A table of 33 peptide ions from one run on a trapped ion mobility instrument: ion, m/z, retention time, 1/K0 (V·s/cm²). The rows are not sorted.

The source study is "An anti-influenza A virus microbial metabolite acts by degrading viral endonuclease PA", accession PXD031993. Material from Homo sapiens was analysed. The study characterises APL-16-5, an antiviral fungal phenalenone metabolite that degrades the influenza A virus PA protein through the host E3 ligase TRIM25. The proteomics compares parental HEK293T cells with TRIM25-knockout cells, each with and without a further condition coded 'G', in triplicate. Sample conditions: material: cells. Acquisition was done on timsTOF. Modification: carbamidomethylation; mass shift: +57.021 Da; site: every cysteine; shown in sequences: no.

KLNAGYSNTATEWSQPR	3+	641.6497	26.1	0.897
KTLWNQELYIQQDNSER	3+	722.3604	43.2	0.912
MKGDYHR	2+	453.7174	4.1	0.795
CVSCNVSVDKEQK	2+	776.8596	8.2	1.025
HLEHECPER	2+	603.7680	6.5	0.917
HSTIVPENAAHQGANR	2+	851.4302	8.1	1.097
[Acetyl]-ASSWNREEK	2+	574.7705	11.8	0.890
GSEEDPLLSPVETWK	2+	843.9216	62.3	1.072
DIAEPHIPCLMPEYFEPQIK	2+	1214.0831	78.5	1.315
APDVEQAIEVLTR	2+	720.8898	73.1	0.999
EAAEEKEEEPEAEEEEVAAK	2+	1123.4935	16.8	1.244
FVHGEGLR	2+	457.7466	10.0	0.842
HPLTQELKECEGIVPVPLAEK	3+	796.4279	50.9	0.986
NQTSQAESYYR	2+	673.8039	12.7	0.957
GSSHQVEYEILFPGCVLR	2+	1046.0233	66.5	1.214
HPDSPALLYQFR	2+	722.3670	46.6	1.016
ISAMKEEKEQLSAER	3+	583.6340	12.1	0.842
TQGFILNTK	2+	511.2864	33.3	0.855
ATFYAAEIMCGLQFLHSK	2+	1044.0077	82.0	1.336
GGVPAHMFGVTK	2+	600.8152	28.9	0.934
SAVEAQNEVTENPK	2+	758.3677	12.3	1.007
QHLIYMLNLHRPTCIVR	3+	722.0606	44.2	0.962
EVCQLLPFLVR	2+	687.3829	79.4	0.970
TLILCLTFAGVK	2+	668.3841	78.4	0.978
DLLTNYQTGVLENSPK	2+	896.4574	56.2	1.115
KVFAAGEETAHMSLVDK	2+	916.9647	29.2	1.134
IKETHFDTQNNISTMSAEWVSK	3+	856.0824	43.8	0.991
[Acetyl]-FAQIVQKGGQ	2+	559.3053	35.1	0.910
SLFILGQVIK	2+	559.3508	75.6	0.889
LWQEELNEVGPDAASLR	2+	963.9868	59.0	1.149
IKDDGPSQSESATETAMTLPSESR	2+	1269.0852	31.7	1.304
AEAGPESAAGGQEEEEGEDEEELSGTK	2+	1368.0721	24.3	1.306
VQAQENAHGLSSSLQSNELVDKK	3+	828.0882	26.3	1.072